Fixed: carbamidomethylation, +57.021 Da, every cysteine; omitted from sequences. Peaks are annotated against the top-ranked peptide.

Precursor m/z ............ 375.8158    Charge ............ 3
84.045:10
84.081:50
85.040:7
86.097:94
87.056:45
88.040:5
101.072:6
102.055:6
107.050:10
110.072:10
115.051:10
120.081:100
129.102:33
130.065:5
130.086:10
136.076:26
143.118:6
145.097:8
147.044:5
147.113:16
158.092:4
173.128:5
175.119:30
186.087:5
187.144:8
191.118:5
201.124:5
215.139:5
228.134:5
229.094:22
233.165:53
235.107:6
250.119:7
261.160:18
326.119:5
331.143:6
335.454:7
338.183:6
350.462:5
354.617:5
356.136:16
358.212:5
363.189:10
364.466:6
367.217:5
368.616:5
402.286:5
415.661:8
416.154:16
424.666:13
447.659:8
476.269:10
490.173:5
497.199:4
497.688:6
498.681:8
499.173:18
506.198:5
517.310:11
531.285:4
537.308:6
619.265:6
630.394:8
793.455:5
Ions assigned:
- y1 +K, 147.113
- y5+++, 229.094
- y6++ +Y, 424.666
- y7++ +Y, 506.198
- y1-H2O, 129.102
- y1-NH3, 130.086
- y6-H2O++, 415.661
- y6-NH3++, 416.154
- y7-H2O++, 497.199
- y7-NH3++, 497.688
- a1, 87.056
- a2, 250.119
- imm Q-NH3, 84.045
- imm K-NH3, 84.081
- imm Q, 101.072
- imm Y, 136.076
Proposed peptide: NYYEQWGK plus a calcium ion in place of two protons (+37.947 Da), site not determined, probability 0.40 / anything else, probability 0.60
Measured neutral mass: 1124.426 Da

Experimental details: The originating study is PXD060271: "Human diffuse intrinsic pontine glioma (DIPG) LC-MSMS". Organism of origin: Homo sapiens. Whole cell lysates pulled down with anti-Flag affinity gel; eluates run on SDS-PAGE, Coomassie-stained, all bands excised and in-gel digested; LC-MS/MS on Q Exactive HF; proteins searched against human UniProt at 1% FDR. Sample details: material: cells; extract: anti-Flag immunoprecipitation. The digesting enzyme was trypsin. These are HCD spectra acquired on Q Exactive HF.